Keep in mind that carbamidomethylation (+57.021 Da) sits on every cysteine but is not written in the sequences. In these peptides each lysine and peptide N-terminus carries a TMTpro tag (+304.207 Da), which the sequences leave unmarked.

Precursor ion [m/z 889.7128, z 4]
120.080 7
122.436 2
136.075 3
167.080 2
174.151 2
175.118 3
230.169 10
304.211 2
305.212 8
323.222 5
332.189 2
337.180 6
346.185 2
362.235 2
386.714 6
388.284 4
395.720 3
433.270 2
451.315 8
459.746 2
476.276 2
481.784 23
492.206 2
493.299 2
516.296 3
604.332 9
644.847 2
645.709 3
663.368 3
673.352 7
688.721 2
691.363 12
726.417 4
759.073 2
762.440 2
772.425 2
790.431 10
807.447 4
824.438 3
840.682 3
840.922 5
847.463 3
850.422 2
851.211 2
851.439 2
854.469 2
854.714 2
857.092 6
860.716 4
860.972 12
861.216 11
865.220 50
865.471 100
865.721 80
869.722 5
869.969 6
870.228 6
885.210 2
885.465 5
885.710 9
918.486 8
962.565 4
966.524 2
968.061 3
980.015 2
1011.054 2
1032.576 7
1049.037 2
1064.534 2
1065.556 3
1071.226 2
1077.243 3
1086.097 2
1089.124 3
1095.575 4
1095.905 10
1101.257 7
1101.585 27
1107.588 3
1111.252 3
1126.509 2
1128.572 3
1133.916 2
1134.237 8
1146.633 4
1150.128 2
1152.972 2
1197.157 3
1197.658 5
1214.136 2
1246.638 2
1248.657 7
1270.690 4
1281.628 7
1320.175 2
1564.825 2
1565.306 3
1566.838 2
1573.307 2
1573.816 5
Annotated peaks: 451.315: y(1) +K; 304.211: y(2)++ +R; 962.565: y(6); 481.784: y(6)++; 966.524: y(11)++; 759.073: y(14)+++ +IET; 362.235: b(1) +G; 476.276: b(3) +GG; 604.332: b(4) +Q; 691.363: b(5) +S; 790.431: b(6) +V; 918.486: b(7) +Q; 1065.556: b(8) +F; 1281.628: b(10) +TD; 1214.136: b(17)++; 516.296: y(7)-H3PO4++; 644.847: y(9)-H3PO4++; 968.061: y(12)-H3PO4++; 1032.576: y(13)-H3PO4++; 1089.124: y(14)-H3PO4++; 1146.633: y(15)-H3PO4++; 1197.157: y(16)-H3PO4++; 1270.690: y(17)-H3PO4++; 673.352: b(5)-H2O; 772.425: b(6)-H2O; 1248.657: b(18)-H3PO4++; 663.368: a(5); 762.440: a(6); 865.220: prec-H3PO4++++; 885.210: prec-H2O++++; 885.465: prec-NH3++++; 492.206: int(QFTD); 120.080: Imm-F; 305.212: tag ion; 865.471: prec-H3PO4++++ isotope; 865.721: prec-H3PO4++++ 2nd isotope; 885.710: prec-NH3++++ isotope; 1197.658: y(16)-H3PO4++ isotope
Interpretation: GGGQSVQFTDIETLKQES(+79.97)PNGSRK [99%]
Mods: phosphorylation on S18; Cleavages seen: 13 of 23; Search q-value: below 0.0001; Species: Homo sapiens; Residues whose order the peaks leave open: T9-D10, I11-T13, L14-E17, P19-S22

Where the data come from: The study's record names Homo sapiens and Bos taurus. The study develops a post-labelling treatment to reverse over-labelling of serine, threonine and tyrosine residues by NHS-ester isobaric (TMT) reagents, aiming to improve identification and quantitation. A BSA/casein digest was treated with methanol, ammonium hydroxide, hydroxylamine or methylamine, and TMTpro-labelled Expi293 human cell peptides were quenched with Tris, hydroxylamine or methylamine, then pooled and phospho-enriched to test compatibility with phosphopeptides. Conditions of this sample: strain: Expi293; material: cell line tryptic peptides; treatment: pooled quench conditions; extract: phosphopeptide enriched (Zr IMAC); pooled channels: Tris, hydroxylamine, methylamine quench. Protease used: trypsin. Tandem mass spectra were obtained on Orbitrap Ascend by means of HCD fragmentation.